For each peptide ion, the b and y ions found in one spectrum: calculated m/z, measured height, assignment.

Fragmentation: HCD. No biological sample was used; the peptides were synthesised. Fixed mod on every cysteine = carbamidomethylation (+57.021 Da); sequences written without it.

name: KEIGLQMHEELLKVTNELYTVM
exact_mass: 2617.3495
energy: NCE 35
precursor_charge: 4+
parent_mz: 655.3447
data:
  150.058: 100  # y1
  249.127: 14  # y2
  258.145: 4  # b2
  371.229: 4  # b3
  428.250: 3  # b4
  469.250: 4  # b8^2
  533.771: 5  # b9^2
  541.334: 2  # b5
  598.292: 8  # b10^2
  599.313: 4  # y10^2
  622.005: 3  # b16^3
  654.834: 11  # b11^2
  665.019: 11  # b17^3
  702.714: 16  # b18^3
  711.376: 12  # b12^2
  757.068: 2  # b19^3
  775.424: 7  # b13^2
  790.751: 2  # b20^3
  824.958: 5  # b14^2
  875.482: 3  # b15^2
  932.503: 2  # b16^2
  997.025: 8  # b17^2
  1053.567: 8  # b18^2

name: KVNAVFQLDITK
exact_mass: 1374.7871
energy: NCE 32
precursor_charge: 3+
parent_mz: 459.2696
data:
  147.113: 18  # y1
  228.171: 2  # b2
  248.160: 56  # y2
  256.663: 3  # b5^2
  295.181: 2  # y5^2
  330.197: 1  # b6^2
  342.214: 13  # b3
  359.211: 1  # y6^2
  361.245: 30  # y3
  413.251: 75  # b4
  432.745: 3  # y7^2
  476.271: 54  # y4
  512.319: 100  # b5
  589.356: 87  # y5
  659.388: 24  # b6
  717.414: 30  # y6
  787.446: 7  # b7
  864.483: 27  # y7

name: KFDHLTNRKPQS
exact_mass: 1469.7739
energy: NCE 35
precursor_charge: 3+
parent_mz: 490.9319
data:
  106.050: 16  # y1
  276.171: 4  # b2
  331.161: 17  # y3
  391.198: 3  # b3
  415.728: 6  # y7^2
  459.256: 6  # y4
  472.270: 6  # y8^2
  506.770: 4  # b8^2
  528.257: 15  # b4
  540.799: 52  # y9^2
  570.817: 4  # b9^2
  598.313: 42  # y10^2
  671.847: 100  # y11^2
  683.373: 6  # b11^2
  729.400: 6  # y6
  830.448: 21  # y7
  943.532: 11  # y8
  1012.532: 7  # b8

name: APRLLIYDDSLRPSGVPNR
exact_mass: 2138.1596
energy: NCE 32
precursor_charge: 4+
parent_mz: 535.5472
data:
  175.119: 5  # y1
  193.611: 3  # y3^2
  276.187: 2  # b5^2
  325.198: 3  # b3
  386.215: 14  # y3
  438.282: 6  # b4
  441.749: 3  # y8^2
  498.291: 8  # y9^2
  541.807: 42  # y10^2
  542.305: 24  # y5
  551.366: 61  # b5
  599.320: 63  # y11^2
  629.337: 1  # y6
  656.834: 100  # y12^2
  657.697: 1  # y17^3
  664.450: 57  # b6
  690.048: 5  # y18^3
  726.389: 13  # y7
  738.365: 69  # y13^2
  794.908: 5  # y14^2
  827.514: 3  # b7
  827.949: 8  # b15^2
  942.541: 1  # b8

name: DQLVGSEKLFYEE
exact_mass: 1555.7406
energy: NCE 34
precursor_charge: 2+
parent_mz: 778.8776
data:
  148.060: 6  # y1
  244.093: 100  # b2
  277.103: 3  # y2
  357.177: 34  # b3
  440.166: 3  # y3
  456.245: 3  # b4
  828.414: 3  # y6
  970.520: 4  # b9
  1101.510: 6  # y9
  1117.589: 2  # b10
  1200.578: 3  # y10